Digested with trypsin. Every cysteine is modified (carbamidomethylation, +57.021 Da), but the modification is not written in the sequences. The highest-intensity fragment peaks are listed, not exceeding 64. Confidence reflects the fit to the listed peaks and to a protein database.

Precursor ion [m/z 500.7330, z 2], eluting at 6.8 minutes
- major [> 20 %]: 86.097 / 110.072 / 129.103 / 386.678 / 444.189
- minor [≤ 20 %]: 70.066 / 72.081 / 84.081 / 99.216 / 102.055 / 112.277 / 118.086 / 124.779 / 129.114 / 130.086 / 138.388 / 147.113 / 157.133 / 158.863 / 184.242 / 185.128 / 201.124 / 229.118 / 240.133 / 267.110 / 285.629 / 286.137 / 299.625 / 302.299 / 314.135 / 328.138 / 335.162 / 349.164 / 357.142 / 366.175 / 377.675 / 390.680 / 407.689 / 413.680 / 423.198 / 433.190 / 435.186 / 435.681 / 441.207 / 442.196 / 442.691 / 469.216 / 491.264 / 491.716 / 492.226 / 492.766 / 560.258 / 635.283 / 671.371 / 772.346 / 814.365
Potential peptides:
* IDHGHHEGV	confident
Calculated mass: 999.4522 Da; Precursor error: -0.8 ppm; Intensity explained: 45%; Cleavage: one end was not made by the enzyme; Residues the ladder does not order: none
Ions assigned: y1 +V 118.086, y4 +HEG 441.207, y6 +GH 635.283, y7 +H 772.346, y7^2 386.678, y8^2 +D 444.189, b2 +ID 229.118, b3 +H 366.175, b4 +G 423.198, b5 +H 560.258, b6^2 +H 349.164, b7^2 +E 413.680, b8^2 +G 442.196, y3-H2O 286.137, y7-H2O^2 377.675, y8-H2O^2 435.186, b8-H2O^2 433.190, a2 201.124, prec-NH3^2 492.226, int HE 267.110, imm V 72.081, imm L/I 86.097, imm E 102.055, imm H 110.072